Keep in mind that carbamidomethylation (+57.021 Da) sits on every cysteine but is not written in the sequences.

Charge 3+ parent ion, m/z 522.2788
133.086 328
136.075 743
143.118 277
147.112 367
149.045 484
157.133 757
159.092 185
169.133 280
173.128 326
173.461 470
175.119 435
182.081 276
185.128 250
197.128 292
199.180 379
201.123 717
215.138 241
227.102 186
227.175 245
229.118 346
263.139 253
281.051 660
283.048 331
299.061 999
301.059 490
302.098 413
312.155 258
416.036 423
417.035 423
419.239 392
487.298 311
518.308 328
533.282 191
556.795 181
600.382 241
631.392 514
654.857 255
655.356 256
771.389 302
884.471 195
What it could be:
1) AANPVDILTHATWR - highly likely
PTMs: none | Elemental formula: C70H109N21O20 | Error: -0.8 ppm | Matched intensity: 13% | Observed mass: 1563.815 Da
Matched peaks: imm. W at 159.09; y(1) at 175.12; y(4) at 533.28; y(9) 2+ at 556.80; y(11) 2+ at 654.86; y(11) 2+ iso1 at 655.36; y(6) at 771.39; y(7) at 884.47

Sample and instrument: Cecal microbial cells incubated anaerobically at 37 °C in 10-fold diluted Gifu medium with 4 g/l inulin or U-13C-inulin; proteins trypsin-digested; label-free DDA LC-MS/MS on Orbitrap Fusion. The peptides come from proteins digested with trypsin. Fragmentation was carried out by HCD, with Orbitrap Fusion as the instrument.